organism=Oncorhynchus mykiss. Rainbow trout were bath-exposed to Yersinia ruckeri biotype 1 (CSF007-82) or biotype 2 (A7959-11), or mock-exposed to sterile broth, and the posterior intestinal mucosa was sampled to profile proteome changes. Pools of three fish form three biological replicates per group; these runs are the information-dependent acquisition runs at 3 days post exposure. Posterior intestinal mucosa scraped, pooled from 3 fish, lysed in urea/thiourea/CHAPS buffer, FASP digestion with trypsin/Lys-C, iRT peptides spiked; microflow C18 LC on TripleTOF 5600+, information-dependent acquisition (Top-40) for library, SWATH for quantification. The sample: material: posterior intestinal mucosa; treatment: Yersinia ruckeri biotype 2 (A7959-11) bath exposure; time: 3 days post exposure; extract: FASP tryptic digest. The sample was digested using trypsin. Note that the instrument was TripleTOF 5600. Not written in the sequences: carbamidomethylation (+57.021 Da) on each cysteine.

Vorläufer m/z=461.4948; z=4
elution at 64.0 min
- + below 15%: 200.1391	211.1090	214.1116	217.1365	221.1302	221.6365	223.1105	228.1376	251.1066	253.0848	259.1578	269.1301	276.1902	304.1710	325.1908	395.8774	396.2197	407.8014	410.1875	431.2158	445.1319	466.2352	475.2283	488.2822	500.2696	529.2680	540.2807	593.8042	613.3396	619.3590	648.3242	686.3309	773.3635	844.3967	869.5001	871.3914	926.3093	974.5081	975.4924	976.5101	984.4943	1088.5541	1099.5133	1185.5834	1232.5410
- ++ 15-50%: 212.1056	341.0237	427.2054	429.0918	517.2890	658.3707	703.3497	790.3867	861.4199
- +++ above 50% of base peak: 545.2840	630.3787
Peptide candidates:
1) RFPSGIPNLASYIHDR (0.99)
Mods: none
Formula: C83H127N25O23
Backbone bonds with an ion: 10 of 15
From protein: Alpha-galactosidase (LOC110529695, A0A060X3E5)
Residues: 99-114
Organism: Oncorhynchus mykiss
Neutral mass: 1841.950 Da
Residues whose order the peaks leave open: R1-F2, P3-G5, H14-R16
Annotated peaks:
427.2054  y3
540.2807  y4
703.3497  y5
790.3867  y6
861.4199  y7
431.2158  y7^2+
974.5081  y8
1088.5541  y9
1185.5834  y10
395.8774  y10^3+
304.1710  b2
545.2840  b5
658.3707  b6
686.3309  y5-17
773.3635  y6-17
844.3967  y7-17
517.2890  a5